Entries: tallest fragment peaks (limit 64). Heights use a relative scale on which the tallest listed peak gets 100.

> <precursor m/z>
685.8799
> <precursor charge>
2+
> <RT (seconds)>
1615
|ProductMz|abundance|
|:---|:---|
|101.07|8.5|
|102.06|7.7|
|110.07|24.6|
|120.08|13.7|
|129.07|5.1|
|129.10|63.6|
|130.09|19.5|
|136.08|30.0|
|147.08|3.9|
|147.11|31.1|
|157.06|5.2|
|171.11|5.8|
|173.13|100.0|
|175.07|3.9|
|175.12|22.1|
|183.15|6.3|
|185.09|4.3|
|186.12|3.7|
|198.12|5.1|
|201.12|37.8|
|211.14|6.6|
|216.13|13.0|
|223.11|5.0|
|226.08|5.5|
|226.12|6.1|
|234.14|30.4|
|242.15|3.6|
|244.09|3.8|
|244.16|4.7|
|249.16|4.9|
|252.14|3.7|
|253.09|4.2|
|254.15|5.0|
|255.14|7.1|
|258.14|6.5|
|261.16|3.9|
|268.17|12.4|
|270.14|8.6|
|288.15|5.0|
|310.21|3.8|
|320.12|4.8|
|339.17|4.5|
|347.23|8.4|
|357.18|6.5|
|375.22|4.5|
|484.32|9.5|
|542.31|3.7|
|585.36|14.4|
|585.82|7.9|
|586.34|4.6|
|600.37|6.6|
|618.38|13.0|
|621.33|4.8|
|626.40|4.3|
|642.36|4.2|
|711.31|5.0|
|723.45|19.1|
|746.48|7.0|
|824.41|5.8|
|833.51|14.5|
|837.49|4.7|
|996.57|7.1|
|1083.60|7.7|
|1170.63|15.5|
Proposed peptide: SLSSYSKGTLLSK (99%)
Modified residues: none
Elemental formula: C60H103N15O21
Theoretical neutral mass: 1369.7453 Da
Mass error: -0.0 ppm
Cleavages seen: 10 of 12
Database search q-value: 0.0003
From protein: Histone-lysine N-methyltransferase, H3 lysine-79 specific (DOT1, Q04089)
Position in protein: 44-56
Residues whose order the peaks leave open: G8-L10
Interpreted peaks: 173.13 a2 | 129.10 y1-18 | 201.12 b2 | 147.11 y1 | 234.14 y2 | 136.08 Y immonium | 130.09 y1-17 | 1170.63 y11 | 833.51 y8 | 216.13 y2-18 | 618.38 y6 | 270.14 b3-18 | 347.23 y3 | 585.82 y11^2 | 1083.60 y10 | 996.57 y9 | 746.48 y7 | 600.37 y6-18 | 357.18 b4-18 | 157.06 SS-18 internal | 288.15 b3 | 642.36 y12^2 | 147.08 SS-28 internal | 175.07 SS internal | 542.31 y10^2 | 186.12 KG internal

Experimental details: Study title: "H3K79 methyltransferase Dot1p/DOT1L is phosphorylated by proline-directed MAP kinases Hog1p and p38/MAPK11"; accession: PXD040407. Species: Saccharomyces cerevisiae. Peptides analysed by nano-LC-MS/MS with HCD on an Orbitrap (Q Exactive). Protease: trypsin. These spectra were measured on Q Exactive HF.